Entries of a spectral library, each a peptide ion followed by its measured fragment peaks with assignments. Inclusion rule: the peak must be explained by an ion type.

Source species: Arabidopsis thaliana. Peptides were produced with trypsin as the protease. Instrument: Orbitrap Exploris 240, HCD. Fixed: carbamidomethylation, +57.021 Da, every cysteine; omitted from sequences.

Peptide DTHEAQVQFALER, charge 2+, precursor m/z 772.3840
* 110.07;99 = imm. H
* 120.08;100 = imm. F
* 175.12;91 = y1
* 354.14;63 = b3
* 483.18;53 = b4
* 554.22;29 = b5
* 664.35;65 = y11++
* 682.29;25 = b6
* 763.87;29 = p-NH3++
* 764.33;25 = b7-NH3
* 862.48;36 = y7
* 990.54;58 = y8
* 1061.57;93 = y9
* 1190.62;81 = y10
Probability correct: 99%

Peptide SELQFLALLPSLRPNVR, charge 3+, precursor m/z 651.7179
* 120.08;38 = imm. F
* 173.13;13 = int. SL-CO
* 175.12;16 = y1
* 185.13;6 = int. LA
* 189.09;34 = a2
* 201.12;17 = int. SL
* 217.08;69 = b2
* 233.17;12 = int. FL-CO
* 242.15;31 = int. LQ
* 261.16;10 = int. FL
* 276.14;5 = int. QF
* 298.21;5 = int. LAL
* 312.16;9 = b3-H2O
* 330.17;15 = b3
* 332.20;6 = int. FLA
* 389.22;6 = int. LQF
* 458.23;6 = b4
* 461.27;6 = y8-NH3++
* 469.78;17 = y8++
* 485.28;5 = y4
* 526.32;17 = y9++
* 582.87;28 = y10++
* 605.30;5 = b5
* 618.39;68 = y11++
* 674.93;75 = y12++
* 748.46;100 = y13++
* 803.98;17 = y14-NH3++
* 812.49;49 = y14++
* 869.04;24 = y15++
* 921.53;18 = y8-NH3
* 938.56;9 = y8
Probability correct: 99%

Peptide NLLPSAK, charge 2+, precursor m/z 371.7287
* 129.10;84 = y1-H2O
* 130.09;39 = y1-NH3
* 147.11;53 = y1
* 200.14;100 = a2
* 201.12;9 = y2-NH3
* 218.15;16 = y2
* 228.13;28 = b2
* 238.12;7 = int. PSA-H2O
* 256.13;9 = int. PSA
* 305.18;15 = y3
* 341.22;11 = b3
* 384.22;7 = y4-H2O
* 402.24;88 = y4
* 497.31;6 = y5-H2O
* 515.32;45 = y5
Probability correct: 99%

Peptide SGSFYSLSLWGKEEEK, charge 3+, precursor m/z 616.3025
* 117.07;27 = a2
* 120.08;100 = imm. F
* 129.10;38 = y1-H2O
* 130.07;10 = y2-NH3++
* 130.09;13 = y1-NH3
* 136.08;56 = imm. Y
* 145.06;45 = b2
* 147.11;25 = y1
* 159.09;21 = imm. W
* 173.13;40 = int. SL-CO
* 201.12;25 = int. SL
* 207.11;37 = int. SF-CO
* 214.08;11 = b3-H2O
* 232.09;21 = b3
* 235.11;12 = int. SF
* 251.10;10 = int. YS
* 276.16;16 = y2
* 398.17;9 = int. SFY
* 553.28;12 = y9++
* 609.83;9 = y10++
* 653.34;34 = y11++
* 719.36;27 = y6
* 734.87;28 = y12++
* 905.44;42 = y7
* 1018.54;10 = y8
* 1105.56;27 = y9
* 1305.68;8 = y11
Probability correct: 99%